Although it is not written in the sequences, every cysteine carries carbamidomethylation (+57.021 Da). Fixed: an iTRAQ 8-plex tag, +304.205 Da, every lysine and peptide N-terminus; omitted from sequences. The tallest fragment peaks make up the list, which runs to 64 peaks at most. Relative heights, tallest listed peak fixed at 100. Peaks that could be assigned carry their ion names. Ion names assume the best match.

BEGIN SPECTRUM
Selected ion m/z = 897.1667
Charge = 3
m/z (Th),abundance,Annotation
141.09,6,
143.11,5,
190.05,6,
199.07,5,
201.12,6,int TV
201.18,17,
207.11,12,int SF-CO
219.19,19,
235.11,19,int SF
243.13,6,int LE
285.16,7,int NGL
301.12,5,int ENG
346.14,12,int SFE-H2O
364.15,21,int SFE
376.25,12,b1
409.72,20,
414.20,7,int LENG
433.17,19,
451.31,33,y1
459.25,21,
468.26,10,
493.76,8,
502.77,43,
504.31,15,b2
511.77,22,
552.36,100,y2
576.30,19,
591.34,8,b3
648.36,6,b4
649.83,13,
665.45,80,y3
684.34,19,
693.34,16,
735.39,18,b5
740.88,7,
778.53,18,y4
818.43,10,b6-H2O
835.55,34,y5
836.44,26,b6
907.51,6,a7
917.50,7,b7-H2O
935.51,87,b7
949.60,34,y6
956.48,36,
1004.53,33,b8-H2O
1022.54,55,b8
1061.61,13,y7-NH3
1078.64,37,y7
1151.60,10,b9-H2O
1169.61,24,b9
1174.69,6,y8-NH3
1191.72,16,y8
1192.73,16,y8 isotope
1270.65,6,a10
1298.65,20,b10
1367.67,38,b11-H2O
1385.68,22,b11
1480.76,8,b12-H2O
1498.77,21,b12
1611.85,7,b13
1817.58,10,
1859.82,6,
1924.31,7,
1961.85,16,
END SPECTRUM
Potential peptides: {"AQSGSTVSFESLLENGLITK": "secure, 99%"}
PTMs: only the fixed ones | Monoisotopic mass: 2688.4795 Da | Backbone bonds with an ion: 19 of 19 | Measured neutral mass: 2688.478 Da | Stretches of unproven order: none

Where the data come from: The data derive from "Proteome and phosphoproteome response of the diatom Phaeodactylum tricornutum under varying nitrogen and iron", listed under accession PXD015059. Material from Phaeodactylum tricornutum was analysed. Recorded for this sample: material: cells; fraction: fraction 2. Acquisition was done on LTQ Orbitrap Velos.